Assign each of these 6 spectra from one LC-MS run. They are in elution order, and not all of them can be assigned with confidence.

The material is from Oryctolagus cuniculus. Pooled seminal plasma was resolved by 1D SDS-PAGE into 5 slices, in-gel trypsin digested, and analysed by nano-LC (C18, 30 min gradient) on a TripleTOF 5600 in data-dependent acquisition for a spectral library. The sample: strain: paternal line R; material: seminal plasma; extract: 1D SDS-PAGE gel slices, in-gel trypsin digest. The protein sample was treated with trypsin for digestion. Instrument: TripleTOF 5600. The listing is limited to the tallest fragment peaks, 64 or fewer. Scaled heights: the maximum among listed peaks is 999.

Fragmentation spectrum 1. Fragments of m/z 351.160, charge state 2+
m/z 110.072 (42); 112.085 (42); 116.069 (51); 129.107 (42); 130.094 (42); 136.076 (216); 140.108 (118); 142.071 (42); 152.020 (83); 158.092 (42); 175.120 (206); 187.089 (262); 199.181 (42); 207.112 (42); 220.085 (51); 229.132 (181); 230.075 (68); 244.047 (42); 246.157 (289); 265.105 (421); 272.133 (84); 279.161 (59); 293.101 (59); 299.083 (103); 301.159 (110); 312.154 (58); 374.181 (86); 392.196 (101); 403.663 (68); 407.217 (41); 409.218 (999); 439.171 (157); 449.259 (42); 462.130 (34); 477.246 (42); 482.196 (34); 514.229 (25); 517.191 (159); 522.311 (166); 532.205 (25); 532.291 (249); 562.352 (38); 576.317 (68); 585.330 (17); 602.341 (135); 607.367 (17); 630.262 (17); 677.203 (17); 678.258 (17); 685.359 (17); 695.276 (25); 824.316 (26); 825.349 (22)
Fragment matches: none made
Shortlist: none found

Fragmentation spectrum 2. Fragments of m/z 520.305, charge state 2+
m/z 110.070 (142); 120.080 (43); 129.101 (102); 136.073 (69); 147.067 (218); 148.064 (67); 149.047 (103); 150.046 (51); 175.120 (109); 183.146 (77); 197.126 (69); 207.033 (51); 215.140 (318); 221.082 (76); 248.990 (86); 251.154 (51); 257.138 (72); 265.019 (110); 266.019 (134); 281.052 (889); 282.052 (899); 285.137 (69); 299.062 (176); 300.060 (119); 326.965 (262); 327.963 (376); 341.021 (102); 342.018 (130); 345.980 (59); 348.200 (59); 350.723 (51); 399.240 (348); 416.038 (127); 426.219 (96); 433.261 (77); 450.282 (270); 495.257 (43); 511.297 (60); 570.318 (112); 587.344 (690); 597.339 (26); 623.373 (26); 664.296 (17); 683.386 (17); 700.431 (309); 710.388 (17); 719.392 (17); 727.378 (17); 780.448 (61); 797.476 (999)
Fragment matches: 110.070 [immonium H], 120.080 [immonium F], 175.120 [y1], 215.140 [a2], 251.154 [int LH], 285.137 [int HF], 350.723 [y5²⁺], 399.240 [y6²⁺], 433.261 [y3-NH3], 450.282 [y3], 511.297 [precursor-H2O²⁺], 570.318 [y4-NH3], 587.344 [y4], 623.373 [int PLHFK], 683.386 [y5-NH3], 700.431 [y5], 719.392 [b6-H2O], 780.448 [y6-NH3], 797.476 [y6]
Shortlist:
1. EIPLHFKR (0.85)
PTMs: none
Elemental formula: C49H78N14O11
Monoisotopic mass: 1038.5974 Da
Share of listed intensity explained: 44%
Bond coverage: 5 of 7
Species: Oryctolagus cuniculus

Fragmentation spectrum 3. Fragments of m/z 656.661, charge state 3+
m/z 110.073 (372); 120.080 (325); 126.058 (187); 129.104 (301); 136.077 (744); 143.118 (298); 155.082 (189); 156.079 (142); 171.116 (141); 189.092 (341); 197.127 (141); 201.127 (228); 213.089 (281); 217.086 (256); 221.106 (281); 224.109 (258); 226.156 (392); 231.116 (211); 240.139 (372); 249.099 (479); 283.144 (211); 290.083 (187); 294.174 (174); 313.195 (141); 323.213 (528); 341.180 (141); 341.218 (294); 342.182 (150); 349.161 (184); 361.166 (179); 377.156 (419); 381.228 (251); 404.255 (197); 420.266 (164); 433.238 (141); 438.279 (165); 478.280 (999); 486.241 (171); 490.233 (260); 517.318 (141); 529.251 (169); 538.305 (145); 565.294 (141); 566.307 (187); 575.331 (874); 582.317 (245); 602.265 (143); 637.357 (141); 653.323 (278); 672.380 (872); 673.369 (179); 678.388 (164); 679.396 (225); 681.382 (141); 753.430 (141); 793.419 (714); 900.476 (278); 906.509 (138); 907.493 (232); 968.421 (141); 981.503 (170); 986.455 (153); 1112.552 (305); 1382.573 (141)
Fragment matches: 110.073 [immonium H], 120.080 [immonium F], 136.077 [immonium Y], 143.118 [a2], 156.079 [y1], 171.116 [b2], 240.139 [b3-H2O], 381.228 [y3], 420.266 [int PPPK], 478.280 [y4], 517.318 [int PPPPK], 575.331 [y5], 653.323 [y12-NH3²⁺], 672.380 [y6], 986.455 [b10]
Shortlist:
1. GLSVC[+57.0215]ESGPVFYPPPPKH (0.85)
PTMs: carbamidomethylation on C5
Elemental formula: C91H134N22O25S
Monoisotopic mass: 1966.9611 Da
Share of listed intensity explained: 35%
Bond coverage: 7 of 17
Species: Oryctolagus cuniculus

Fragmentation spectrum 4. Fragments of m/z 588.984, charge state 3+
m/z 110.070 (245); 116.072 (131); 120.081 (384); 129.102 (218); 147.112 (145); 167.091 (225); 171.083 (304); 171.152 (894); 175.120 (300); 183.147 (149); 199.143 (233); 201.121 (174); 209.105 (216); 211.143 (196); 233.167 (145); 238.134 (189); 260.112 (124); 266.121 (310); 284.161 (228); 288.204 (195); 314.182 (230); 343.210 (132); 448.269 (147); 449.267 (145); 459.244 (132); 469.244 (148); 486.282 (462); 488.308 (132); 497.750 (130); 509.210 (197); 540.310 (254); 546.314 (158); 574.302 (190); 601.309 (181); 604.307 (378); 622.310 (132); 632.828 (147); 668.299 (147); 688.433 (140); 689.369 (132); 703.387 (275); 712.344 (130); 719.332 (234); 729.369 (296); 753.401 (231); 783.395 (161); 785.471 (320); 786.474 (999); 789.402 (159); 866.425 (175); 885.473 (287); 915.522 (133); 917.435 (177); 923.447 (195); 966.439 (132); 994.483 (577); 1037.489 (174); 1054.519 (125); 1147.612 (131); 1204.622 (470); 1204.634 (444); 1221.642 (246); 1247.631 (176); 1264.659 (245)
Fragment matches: none made
Shortlist: unidentified

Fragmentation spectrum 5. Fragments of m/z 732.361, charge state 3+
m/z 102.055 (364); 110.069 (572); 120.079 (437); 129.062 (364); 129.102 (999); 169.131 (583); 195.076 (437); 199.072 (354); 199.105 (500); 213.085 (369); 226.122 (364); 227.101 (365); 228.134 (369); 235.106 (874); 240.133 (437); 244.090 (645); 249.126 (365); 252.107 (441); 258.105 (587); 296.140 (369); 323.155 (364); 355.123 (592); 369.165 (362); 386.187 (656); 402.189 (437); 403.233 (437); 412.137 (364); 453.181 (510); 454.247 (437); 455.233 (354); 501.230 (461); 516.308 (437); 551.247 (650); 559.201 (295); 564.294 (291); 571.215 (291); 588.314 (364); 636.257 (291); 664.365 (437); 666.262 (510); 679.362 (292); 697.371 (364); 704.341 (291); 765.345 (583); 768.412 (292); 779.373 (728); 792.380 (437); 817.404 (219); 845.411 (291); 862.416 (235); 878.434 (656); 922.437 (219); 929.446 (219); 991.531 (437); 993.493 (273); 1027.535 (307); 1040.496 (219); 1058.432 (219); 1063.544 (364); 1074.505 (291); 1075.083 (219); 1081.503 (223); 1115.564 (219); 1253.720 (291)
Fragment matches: none made
Shortlist: none found

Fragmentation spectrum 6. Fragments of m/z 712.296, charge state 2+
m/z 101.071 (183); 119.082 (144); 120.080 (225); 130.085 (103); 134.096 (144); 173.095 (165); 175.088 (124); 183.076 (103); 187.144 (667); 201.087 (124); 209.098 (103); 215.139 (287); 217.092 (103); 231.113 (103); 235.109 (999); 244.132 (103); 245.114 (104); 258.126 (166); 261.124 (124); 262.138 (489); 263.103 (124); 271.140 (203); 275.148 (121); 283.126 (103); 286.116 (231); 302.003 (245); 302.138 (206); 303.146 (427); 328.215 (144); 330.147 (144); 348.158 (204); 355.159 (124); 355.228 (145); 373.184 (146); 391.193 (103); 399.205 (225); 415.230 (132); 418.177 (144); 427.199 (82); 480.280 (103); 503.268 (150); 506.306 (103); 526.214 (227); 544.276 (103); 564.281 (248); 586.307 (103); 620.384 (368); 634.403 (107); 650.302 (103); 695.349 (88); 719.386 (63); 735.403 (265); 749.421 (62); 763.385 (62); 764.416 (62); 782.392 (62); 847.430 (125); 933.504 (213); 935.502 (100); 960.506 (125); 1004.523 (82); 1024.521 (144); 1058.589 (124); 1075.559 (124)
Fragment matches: none made
Shortlist: no confident match